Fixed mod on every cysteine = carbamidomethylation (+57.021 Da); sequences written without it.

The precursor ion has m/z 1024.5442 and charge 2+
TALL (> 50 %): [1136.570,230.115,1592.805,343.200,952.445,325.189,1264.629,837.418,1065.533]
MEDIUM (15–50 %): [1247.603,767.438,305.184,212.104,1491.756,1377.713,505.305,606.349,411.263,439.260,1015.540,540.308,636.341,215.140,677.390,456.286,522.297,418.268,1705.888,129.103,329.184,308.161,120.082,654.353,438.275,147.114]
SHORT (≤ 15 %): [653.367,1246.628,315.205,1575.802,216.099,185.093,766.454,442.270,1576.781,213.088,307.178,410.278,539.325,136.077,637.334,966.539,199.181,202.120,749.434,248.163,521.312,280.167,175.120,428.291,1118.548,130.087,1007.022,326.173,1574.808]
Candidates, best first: {"QTLITNLQALDCATSLGTK": 0.99}
Modifications: only the fixed ones
Elemental formula: C86H150N24O31S
Monoisotopic mass: 2047.0620 Da
Precursor mass error: +5.8 ppm
Share of listed intensity explained: 86%
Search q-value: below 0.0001
Measured neutral mass: 2047.074 Da
Matched peaks: y1-H2O at 129.103; y1-NH3 at 130.087; y1 at 147.114; a2 at 202.120; b2-H2O at 212.104; b2-NH3 at 213.088; int TL at 215.140; int TN at 216.099; b2 at 230.115; y2 at 248.163; y3 at 305.184; a3 at 315.205; b3-H2O at 325.189; b3-NH3 at 326.173; int ITN at 329.184; b3 at 343.200; y4 at 418.268; a4 at 428.291; b4-H2O at 438.275; b4-NH3 at 439.260; int LITN at 442.270; b4 at 456.286; y5 at 505.305; b5-H2O at 539.325; b5-NH3 at 540.308; y6 at 606.349; b6-H2O at 653.367; b6-NH3 at 654.353; y7 at 677.390; b7-H2O at 766.454; b7-NH3 at 767.438; y8 at 837.418; y9 at 952.445; b9-NH3 at 966.539; precursor-H2O++ at 1015.540; y10 at 1065.533; y11 at 1136.570; y12-H2O at 1246.628; y12-NH3 at 1247.603; y12 at 1264.629; y13 at 1377.713; y14 at 1491.756; y15-H2O at 1574.808; y15-H2O isotope at 1575.802; y15 at 1592.805; y16 at 1705.888

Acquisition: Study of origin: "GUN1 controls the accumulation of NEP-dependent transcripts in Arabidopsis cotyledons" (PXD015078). The sample is from Arabidopsis thaliana. Soluble proteins from ground 6 DAS seedlings in HEPES buffer, short SDS-PAGE, in-gel trypsin digestion; nanoLC on a 40 cm C18 column, 60 min gradient, Q Exactive HF DDA (top 30). Experimental condition: strain: Col-0; genotype: wild type; material: seedlings (cotyledons); treatment: lincomycin; time: 6 days after sowing; extract: soluble protein fraction. Proteolysis was carried out with trypsin.